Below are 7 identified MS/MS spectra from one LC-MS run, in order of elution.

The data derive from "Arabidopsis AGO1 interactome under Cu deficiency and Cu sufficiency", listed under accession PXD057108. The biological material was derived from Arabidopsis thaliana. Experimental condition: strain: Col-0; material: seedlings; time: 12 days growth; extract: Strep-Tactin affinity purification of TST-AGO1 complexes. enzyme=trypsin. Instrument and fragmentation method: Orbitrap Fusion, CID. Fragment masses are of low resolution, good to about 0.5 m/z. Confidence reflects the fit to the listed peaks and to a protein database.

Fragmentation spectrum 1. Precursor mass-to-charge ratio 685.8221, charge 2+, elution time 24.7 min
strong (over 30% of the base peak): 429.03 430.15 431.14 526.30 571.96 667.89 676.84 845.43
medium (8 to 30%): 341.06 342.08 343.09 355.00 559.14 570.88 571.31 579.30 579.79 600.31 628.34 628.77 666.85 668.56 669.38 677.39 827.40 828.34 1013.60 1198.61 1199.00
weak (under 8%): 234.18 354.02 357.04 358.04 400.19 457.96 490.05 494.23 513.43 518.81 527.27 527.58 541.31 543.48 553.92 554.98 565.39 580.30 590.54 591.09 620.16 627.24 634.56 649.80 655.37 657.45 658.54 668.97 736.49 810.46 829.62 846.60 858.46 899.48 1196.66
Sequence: QQQQSSGTPAGQGP
Match confidence: secure
Cleavages seen: 5 of 13
Interpreted peaks: 513.43 [b(4)]; 526.30 [y(6)]; 527.27 [y(6) isotope]; 600.31 [b(5)]; 676.84 [precursor-H2O^2]; 827.40 [b(8)-H2O]; 828.34 [b(8)-H2O isotope]; 845.43 [b(8)]; 846.60 [b(8) isotope]; 858.46 [y(10)]; 1013.60 [b(10)]; 1198.61 [b(12)]

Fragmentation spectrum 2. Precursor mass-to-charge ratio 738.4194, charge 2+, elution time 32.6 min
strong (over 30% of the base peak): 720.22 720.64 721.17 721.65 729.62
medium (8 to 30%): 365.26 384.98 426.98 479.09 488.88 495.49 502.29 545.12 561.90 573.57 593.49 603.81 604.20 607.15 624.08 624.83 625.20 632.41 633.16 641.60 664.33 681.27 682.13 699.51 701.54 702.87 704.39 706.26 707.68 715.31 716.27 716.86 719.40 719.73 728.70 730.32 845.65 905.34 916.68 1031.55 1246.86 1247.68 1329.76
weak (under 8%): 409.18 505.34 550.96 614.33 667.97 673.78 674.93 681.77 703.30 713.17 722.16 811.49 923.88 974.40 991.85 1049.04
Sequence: TKSNEAVLMGIGKK
Match confidence: secure
Cleavages seen: 8 of 13
Interpreted peaks: 502.29 [y(5)]; 614.33 [b(6)-NH3]; 624.08 [y(12)^2]; 633.16 [y(6)]; 713.17 [b(7)-NH3]; 729.62 [precursor-H2O^2]; 730.32 [b(7)]; 845.65 [y(8)]; 916.68 [y(9)]; 974.40 [b(9)]; 1031.55 [b(10)]; 1246.86 [y(12)]; 1329.76 [b(13)]

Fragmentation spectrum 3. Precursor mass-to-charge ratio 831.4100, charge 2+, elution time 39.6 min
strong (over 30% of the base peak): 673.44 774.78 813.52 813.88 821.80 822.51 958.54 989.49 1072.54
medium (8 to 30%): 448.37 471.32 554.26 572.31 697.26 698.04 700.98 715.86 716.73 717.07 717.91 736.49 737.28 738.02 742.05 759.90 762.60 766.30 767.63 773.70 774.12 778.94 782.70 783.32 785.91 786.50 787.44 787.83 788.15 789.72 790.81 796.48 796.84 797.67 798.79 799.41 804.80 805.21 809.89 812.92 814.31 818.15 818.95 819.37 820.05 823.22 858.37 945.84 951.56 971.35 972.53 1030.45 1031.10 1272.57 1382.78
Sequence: SGSGTSLNGDLPQSVSR
Match confidence: secure
Cleavages seen: 8 of 16
Interpreted peaks: 448.37 [y(4)]; 572.31 [b(7)-H2O]; 673.44 [y(6)]; 715.86 [y(14)^2]; 786.50 [y(7)]; 788.15 [y(16)^2]; 822.51 [precursor-H2O^2]; 858.37 [b(10)-H2O]; 958.54 [y(9)]; 972.53 [b(11)-NH3]; 989.49 [b(11)]; 1072.54 [y(10)]; 1272.57 [y(12)]; 1382.78 [b(15)-H2O]

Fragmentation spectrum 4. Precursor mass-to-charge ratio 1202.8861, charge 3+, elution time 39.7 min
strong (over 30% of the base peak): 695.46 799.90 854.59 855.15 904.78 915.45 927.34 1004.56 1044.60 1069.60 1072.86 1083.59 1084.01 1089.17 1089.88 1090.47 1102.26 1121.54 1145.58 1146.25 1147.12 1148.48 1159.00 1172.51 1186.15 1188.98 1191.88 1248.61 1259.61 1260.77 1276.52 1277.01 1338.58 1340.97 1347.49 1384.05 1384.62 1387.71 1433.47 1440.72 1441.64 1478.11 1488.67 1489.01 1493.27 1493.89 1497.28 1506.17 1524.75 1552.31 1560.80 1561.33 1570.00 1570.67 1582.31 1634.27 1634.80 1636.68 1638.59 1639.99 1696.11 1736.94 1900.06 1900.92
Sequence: EVLKQENSEGAQEHQYTFTQSEQGYAYENAK
Match confidence: probable
Cleavages seen: 11 of 30
Interpreted peaks: 695.46 [y(6)]; 854.59 [b(15)^2]; 915.45 [y(8)]; 1172.51 [y(10)]; 1259.61 [y(11)]; 1260.77 [y(11) isotope]; 1384.05 [y(24)^2]; 1387.71 [y(12)]; 1440.72 [y(25)^2]; 1489.01 [y(13)]; 1638.59 [b(28)^2]; 1736.94 [y(15)]; 1900.06 [y(16)]; 1900.92 [y(16) isotope]

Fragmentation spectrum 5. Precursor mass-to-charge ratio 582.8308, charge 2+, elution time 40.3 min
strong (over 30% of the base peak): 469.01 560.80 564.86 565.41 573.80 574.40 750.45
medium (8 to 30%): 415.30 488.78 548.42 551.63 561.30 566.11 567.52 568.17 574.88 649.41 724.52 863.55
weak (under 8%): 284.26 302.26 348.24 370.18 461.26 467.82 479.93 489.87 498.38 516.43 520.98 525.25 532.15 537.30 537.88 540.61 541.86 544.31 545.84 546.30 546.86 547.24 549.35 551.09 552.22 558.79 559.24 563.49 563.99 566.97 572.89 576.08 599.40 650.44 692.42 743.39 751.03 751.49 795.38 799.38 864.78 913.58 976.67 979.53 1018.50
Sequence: STILTTSLNSK
Match confidence: secure
Cleavages seen: 8 of 10
Interpreted peaks: 284.26 [b(3)-H2O]; 302.26 [b(3)]; 348.24 [y(3)]; 415.30 [b(4)]; 461.26 [y(4)]; 488.78 [y(9)^2]; 498.38 [b(5)-H2O]; 516.43 [b(5)]; 548.42 [y(5)]; 549.35 [y(5) isotope]; 573.80 [precursor-H2O^2]; 599.40 [b(6)-H2O]; 649.41 [y(6)]; 650.44 [y(6) isotope]; 750.45 [y(7)]; 863.55 [y(8)]; 913.58 [b(9)-H2O]; 976.67 [y(9)]; 1018.50 [b(10)]

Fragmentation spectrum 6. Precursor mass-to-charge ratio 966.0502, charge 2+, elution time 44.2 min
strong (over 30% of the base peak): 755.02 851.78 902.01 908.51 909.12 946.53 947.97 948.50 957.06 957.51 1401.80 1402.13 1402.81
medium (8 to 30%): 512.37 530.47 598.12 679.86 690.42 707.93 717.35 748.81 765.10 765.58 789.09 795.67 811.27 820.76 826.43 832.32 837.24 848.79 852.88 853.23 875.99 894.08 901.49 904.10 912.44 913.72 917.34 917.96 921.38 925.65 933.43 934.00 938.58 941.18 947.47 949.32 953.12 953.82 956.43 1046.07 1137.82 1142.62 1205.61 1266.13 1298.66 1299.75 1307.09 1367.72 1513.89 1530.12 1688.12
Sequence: ESGKKPTEIATVGLLYPK
Match confidence: probable
Cleavages seen: 6 of 17
Interpreted peaks: 512.37 [b(5)-H2O]; 690.42 [y(6)]; 765.58 [y(14)^2]; 902.01 [y(17)^2]; 957.06 [precursor-H2O^2]; 1142.62 [b(11)]; 1298.66 [b(13)]; 1401.80 [y(13)]

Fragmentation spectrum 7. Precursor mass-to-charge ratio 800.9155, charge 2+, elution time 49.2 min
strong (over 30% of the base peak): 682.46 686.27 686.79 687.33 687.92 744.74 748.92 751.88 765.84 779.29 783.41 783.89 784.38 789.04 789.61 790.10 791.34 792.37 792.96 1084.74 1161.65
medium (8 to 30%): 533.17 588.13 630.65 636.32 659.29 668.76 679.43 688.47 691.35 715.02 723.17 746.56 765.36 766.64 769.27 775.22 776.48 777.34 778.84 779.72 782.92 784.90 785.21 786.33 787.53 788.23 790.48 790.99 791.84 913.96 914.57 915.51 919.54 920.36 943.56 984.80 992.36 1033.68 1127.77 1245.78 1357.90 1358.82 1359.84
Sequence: VEIVQLDESNGEIR
Match confidence: probable
Cleavages seen: 4 of 13
Interpreted peaks: 588.13 [y(5)]; 682.46 [b(6)]; 686.79 [y(12)^2]; 751.88 [y(13)^2]; 786.33 [y(7)-H2O]; 919.54 [y(8)]